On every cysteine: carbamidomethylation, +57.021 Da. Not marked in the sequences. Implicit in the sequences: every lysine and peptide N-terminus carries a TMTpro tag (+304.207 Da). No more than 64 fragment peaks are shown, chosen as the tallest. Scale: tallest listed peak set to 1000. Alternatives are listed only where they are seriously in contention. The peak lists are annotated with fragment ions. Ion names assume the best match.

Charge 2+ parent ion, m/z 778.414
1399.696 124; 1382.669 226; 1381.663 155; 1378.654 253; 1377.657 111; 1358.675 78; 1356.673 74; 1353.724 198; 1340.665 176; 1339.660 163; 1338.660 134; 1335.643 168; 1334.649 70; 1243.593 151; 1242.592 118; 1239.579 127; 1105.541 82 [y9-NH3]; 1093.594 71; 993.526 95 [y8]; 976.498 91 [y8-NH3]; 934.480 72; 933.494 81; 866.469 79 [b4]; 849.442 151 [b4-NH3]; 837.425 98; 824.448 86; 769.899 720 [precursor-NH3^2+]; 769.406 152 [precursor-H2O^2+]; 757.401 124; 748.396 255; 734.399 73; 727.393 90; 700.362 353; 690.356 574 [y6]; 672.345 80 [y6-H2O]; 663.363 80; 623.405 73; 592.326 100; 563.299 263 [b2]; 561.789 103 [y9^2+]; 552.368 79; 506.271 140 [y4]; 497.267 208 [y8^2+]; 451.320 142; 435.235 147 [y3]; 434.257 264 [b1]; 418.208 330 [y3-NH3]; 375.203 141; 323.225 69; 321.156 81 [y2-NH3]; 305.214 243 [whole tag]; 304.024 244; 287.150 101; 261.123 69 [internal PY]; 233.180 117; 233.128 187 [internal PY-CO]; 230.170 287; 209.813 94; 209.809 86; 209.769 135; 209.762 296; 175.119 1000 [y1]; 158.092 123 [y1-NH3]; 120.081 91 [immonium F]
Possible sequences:
#1 EEFRPSAPYR | 0.99
PTMs: only the fixed ones; Molecular formula: C64[13C]7H107N17[15N]2O20; Calculated monoisotopic mass: 1554.8115 Da; Cleavages seen: 6 of 9; From protein: 4-aminobutyrate aminotransferase, mitochondrial (Abat, P50554); Protein positions: 368-377; Organism: Rattus norvegicus; Residues the ladder does not order: F3-R4, P5-S6, P8-Y9
Probable second peptide in the scan: SAEAAAEATK, charge 2, m/z 778.94; its peaks: 451.320 (y1); 552.368 (y2); 592.326 (b3); 623.405 (y3); 663.363 (b4); 734.399 (b5); 934.480 (b7)

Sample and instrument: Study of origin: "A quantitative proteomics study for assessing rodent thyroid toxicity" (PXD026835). Species: Rattus norvegicus. Sample conditions: strain: Wistar (RjHan:WI), male; material: liver; fraction: 2. Proteins were proteolysed with trypsin. Spectra were recorded on Q Exactive HF using HCD fragmentation.